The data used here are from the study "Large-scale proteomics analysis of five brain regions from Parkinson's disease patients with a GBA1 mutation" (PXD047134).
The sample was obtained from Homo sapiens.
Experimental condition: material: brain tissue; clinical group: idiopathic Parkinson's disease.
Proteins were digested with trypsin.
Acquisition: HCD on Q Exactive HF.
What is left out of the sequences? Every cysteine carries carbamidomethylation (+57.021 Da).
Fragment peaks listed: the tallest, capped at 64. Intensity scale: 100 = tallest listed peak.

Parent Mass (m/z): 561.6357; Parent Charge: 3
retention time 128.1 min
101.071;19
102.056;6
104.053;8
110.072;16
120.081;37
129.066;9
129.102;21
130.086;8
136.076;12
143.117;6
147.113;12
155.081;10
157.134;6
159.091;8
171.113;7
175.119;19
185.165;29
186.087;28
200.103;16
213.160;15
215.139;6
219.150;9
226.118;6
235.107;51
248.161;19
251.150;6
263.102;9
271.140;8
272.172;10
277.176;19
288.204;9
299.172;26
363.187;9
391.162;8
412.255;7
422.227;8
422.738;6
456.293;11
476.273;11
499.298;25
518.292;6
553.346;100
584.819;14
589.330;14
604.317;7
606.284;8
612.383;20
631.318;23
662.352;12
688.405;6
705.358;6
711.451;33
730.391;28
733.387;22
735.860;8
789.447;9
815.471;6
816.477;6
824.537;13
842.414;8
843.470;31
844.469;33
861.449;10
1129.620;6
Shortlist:
* GAAAMIPGPQTVATEIR (confident)
Formula: C72H123N21O23S; Theoretical neutral mass: 1681.8821 Da; Precursor error: +1.9 ppm; Matched intensity: 15%; Cleavages seen: 10 of 16; Protein's organism: Homo sapiens; Residues the ladder does not order: G1-A2, M5-I6, P7-Q10, T14-E15
Labelled peaks:
175.119	y1
101.071	a2
200.103	b3
589.330	y5
584.819	y11^2
789.447	y7
129.066	b2
288.204	y2
104.053	M immonium
271.140	b4
688.405	y6
102.056	E immonium
518.292	y4
Another precursor seems to contribute: DFQAWLDTK [z=2] - y1 147.113, y2 248.161, b2 263.102, y3 363.187, b3 391.162, y4 476.273, y5 662.352, y6 733.387, y7 861.449